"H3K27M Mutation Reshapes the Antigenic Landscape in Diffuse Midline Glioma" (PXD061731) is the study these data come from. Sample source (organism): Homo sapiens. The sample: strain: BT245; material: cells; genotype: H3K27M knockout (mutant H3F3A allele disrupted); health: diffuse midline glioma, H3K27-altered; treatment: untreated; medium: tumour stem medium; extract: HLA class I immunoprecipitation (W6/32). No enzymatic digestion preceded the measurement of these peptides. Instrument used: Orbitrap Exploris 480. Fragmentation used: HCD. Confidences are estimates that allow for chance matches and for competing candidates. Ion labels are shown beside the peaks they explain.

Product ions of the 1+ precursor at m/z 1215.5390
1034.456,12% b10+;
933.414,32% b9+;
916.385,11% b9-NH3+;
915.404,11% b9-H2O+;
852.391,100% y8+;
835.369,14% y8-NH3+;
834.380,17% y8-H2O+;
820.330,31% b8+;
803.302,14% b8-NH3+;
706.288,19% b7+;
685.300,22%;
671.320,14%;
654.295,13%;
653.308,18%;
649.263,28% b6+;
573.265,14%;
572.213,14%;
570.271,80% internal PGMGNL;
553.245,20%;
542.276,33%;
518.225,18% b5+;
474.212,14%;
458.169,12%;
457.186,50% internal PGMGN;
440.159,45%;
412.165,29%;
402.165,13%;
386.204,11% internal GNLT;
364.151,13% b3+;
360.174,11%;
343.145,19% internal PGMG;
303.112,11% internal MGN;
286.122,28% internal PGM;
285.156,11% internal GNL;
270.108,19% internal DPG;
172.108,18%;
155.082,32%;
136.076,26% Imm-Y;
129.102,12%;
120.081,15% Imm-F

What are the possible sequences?
FTDPGMGNLTY (99%)